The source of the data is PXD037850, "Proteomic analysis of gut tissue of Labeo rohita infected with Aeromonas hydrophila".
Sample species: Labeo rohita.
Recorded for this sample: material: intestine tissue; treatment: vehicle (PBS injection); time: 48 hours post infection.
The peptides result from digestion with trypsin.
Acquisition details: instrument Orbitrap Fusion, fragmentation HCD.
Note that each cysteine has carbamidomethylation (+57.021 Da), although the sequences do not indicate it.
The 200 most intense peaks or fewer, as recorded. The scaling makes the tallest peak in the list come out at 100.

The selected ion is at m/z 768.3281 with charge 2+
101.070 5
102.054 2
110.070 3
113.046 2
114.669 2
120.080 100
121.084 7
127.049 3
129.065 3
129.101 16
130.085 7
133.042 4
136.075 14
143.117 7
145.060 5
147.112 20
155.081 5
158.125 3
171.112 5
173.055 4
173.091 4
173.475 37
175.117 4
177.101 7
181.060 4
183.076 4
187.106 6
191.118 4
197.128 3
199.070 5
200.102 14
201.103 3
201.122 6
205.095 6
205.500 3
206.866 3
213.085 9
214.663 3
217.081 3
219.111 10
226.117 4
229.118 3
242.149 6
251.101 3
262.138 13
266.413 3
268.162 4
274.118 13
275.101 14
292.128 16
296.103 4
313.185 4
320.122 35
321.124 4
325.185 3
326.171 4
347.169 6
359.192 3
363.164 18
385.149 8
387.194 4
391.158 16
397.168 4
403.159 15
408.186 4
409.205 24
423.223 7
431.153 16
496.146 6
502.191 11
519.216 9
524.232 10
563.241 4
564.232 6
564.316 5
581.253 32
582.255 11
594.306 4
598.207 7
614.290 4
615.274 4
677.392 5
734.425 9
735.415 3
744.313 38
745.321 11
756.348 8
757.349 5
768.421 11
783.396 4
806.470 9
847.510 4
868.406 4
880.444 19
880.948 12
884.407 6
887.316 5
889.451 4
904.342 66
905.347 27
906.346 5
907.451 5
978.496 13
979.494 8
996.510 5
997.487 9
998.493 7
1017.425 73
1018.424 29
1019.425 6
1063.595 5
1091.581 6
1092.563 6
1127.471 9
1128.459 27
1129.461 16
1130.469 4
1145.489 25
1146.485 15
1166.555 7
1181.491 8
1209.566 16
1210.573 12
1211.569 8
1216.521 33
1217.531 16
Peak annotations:
- y(1) +K, 147.112
- y(2) +D, 262.138
- y(3) +F, 409.205
- y(4) +D, 524.232
- y(5) +G, 581.253
- y(6) +Y, 744.313
- y(7) +C, 904.342
- y(8) +L, 1017.425
- y(9) +Q, 1145.489
- y(10) +A, 1216.521
- b(2) +N[Deamidated]G, 173.055
- b(3) +F, 320.122
- b(4) +A, 391.158
- b(5) +Q, 519.216
- y(1)-H2O, 129.101
- y(1)-NH3, 130.085
- y(5)-H2O, 563.241
- y(5)-NH3, 564.232
- y(7)-NH3, 887.316
- y(9)-H2O, 1127.471
- y(9)-NH3, 1128.459
- b(5)-NH3, 502.191
- b(6)-H2O, 614.290
- b(6)-NH3, 615.274
- a(2), 145.060
- a(3), 292.128
- a(4), 363.164
- internal GF-CO, 177.101
- internal FA-CO, 191.118
- internal AQ, 200.102
- internal GF, 205.095
- internal FA, 219.111
- internal QL, 242.149
- internal LC, 274.118
- internal AQL, 313.185
- internal FAQ, 347.169
- internal CYGD, 496.146
- imm(Q), 101.070
- imm(F), 120.080
- imm(C(cam)), 133.042
- imm(Y), 136.075
- imm(F) M+1, 121.084
- internal AQ M+1, 201.103
- b(3) M+1, 321.124
- y(5) M+1, 582.255
- y(6) M+1, 745.321
- y(7) M+1, 905.347
- y(7) M+2, 906.346
- y(8) M+1, 1018.424
- y(8) M+2, 1019.425
- y(9)-NH3 M+1, 1129.461
- y(9)-NH3 M+2, 1130.469
- y(9) M+1, 1146.485
- y(10) M+1, 1217.531
Peptide matches:
- N[Deamidated]GFAQLCYGDFDK: 0.98
Modified residues: deamidation on N1; Backbone bonds with an ion: 11 of 12; Source protein: glutathione transferase (ROHU_018501, A0A498LT46); Taxon: Labeo rohita; Precursor neutral mass: 1534.642 Da